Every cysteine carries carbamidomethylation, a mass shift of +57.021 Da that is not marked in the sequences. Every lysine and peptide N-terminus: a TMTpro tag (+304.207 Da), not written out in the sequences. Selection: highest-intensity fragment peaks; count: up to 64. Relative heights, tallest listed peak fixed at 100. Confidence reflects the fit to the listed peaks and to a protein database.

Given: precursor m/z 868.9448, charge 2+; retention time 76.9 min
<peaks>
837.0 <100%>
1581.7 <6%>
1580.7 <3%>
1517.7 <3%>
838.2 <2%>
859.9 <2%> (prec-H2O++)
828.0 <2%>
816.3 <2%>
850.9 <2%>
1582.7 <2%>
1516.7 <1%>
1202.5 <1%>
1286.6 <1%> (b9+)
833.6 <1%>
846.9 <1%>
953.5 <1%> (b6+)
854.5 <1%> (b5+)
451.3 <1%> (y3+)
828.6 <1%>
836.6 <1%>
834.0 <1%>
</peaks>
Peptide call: TETAM[+15.9949]VFGELYR
Assignment confidence: probable, 85%
Elemental formula: C71[13C]7H122N16[15N]2O24S | Theoretical neutral mass: 1735.8776 Da | Mass error: -1.4 ppm | Explained intensity: 5% | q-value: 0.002 | Stretches of unproven order: T1-M5, F7-E9, L10-R12

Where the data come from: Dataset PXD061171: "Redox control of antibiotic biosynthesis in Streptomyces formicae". The sample was sourced from Streptomyces formicae. Experimental condition: material: whole-cell biomass; medium: SFM agar; time: 5 days growth. Proteins were proteolysed with trypsin. Spectra were recorded on Orbitrap Eclipse using CID fragmentation. MS2 resolution: low (0.5 m/z tolerance).